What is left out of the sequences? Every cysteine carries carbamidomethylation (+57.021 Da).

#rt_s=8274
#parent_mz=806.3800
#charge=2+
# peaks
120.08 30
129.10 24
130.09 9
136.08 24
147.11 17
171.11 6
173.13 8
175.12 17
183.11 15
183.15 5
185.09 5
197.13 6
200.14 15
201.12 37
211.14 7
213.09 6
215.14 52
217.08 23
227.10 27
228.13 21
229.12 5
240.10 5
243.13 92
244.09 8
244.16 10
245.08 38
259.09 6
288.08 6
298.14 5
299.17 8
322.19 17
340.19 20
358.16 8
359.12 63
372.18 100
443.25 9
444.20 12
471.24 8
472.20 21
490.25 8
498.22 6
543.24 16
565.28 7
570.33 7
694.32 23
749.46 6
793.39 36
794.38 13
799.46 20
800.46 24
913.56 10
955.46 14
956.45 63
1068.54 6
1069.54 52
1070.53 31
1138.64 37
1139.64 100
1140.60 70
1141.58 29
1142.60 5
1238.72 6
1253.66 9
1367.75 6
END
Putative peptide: DENLALYVENQ[+0.9840]FR (about even); DENLALYVEN[+0.9840]QFR (less likely)
Too few site-determining ions to place the modification firmly.
Protein match: Transferrin receptor protein 1 (TFRC, P02786); Location: 162-174; Observed mass: 1610.745 Da
Fragment assignments, assuming the first: y1+ (175.12), y2+ (322.19), y4+ (565.28), y5+ (694.32), y6+ (793.39), y7+ (956.45), y8+ (1069.54), y10+ (1253.66), b2+ (245.08), b3+ (359.12), b4+ (472.20), b5+ (543.24), a2+ (217.08), NLA internal (299.17), immonium F (120.08), immonium Y (136.08)

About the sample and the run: organism=Homo sapiens. Conditions of this sample: material: cord blood-derived erythroid cells; fraction: SCX fraction 1; method: Q Exactive, label-free. The digesting enzyme was trypsin. Which fragmentation method? HCD.